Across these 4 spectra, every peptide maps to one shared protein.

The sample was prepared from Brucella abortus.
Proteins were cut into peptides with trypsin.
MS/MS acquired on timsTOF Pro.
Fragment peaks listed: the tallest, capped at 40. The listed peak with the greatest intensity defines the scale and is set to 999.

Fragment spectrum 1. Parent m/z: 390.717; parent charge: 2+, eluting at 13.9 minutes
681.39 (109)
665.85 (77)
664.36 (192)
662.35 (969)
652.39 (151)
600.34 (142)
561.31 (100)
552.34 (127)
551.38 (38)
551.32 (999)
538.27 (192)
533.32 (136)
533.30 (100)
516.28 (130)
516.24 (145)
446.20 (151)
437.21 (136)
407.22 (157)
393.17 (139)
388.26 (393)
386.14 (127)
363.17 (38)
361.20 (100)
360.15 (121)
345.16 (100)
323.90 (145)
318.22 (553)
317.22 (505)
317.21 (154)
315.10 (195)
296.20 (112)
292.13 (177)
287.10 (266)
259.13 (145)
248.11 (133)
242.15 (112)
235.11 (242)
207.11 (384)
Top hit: TQYALGK
Posterior probability: 0.85
Peaks accounted for:
242.15  internal ALG
317.22  y3
363.17  internal QYA
388.26  y4
393.17  b3
446.20  b4-H2O
551.32  y5
662.35  y6-NH3

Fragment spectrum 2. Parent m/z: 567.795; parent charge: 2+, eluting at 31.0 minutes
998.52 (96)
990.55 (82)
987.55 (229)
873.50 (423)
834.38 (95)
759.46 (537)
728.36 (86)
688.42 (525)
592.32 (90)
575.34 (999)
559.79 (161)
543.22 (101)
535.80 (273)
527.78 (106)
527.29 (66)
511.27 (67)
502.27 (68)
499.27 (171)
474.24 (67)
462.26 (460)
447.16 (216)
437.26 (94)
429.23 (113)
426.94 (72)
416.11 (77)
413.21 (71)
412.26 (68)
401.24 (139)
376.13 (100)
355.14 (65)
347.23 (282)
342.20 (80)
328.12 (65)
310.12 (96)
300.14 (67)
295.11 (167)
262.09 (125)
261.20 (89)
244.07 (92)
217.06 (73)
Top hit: M(ox)NNALLDSIK
Posterior probability: 0.99
Peaks accounted for:
244.07  b2-H2O
262.09  b2
342.20  internal LLD
347.23  y3
376.13  b3
412.26  internal NALL
413.21  internal NNAL
429.23  internal LLDS
437.26  y8 2+
447.16  b4
462.26  y4
543.22  b5-NH3
575.34  y5
688.42  y6
759.46  y7
873.50  y8
987.55  y9

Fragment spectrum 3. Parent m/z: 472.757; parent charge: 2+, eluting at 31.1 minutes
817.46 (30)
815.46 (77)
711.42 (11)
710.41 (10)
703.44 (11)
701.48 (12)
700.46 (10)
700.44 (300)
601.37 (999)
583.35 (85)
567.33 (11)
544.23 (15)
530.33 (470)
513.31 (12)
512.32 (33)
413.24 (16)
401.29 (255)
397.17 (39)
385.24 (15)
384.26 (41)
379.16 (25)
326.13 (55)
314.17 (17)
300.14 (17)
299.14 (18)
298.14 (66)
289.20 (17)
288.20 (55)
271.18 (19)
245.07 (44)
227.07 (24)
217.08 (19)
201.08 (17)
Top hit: EDVAELIR
Posterior probability: 0.99
Peaks accounted for:
217.08  a2
227.07  b2-H2O
245.07  b2
288.20  y2
314.17  internal AEL
326.13  b3-H2O
384.26  y3-NH3
397.17  b4-H2O
401.29  y3
512.32  y4-H2O
513.31  y4-NH3
530.33  y4
544.23  b5
583.35  y5-H2O
601.37  y5
700.44  y6
815.46  y7

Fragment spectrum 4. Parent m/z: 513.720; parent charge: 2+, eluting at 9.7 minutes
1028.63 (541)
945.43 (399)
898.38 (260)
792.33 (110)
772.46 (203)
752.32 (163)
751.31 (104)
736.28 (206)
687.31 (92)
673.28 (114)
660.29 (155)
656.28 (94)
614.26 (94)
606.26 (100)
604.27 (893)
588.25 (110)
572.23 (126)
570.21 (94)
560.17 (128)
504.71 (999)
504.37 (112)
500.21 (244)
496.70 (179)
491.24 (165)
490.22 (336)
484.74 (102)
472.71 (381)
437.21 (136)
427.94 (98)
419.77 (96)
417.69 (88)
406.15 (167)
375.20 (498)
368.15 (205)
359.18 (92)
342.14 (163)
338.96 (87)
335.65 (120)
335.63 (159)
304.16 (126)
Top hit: QFM(ox)NDAER
Posterior probability: 0.99
Peaks accounted for:
304.16  y2
375.20  y3
406.15  b3-NH3
490.22  y4
504.71  parent-H2O 2+
604.27  y5
687.31  y6-CH4SO
751.31  y6
898.38  y7

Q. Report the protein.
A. Nitroreductase domain-containing protein (BruAb2_0725, Q577Q3).

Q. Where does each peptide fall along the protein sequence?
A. MNNALLDSIK (1-10), TQYALGK (14-20), EDVAELIR (27-34), QFMNDAER (187-194).

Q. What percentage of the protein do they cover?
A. Sequence coverage is 17% (33 of 199 residues).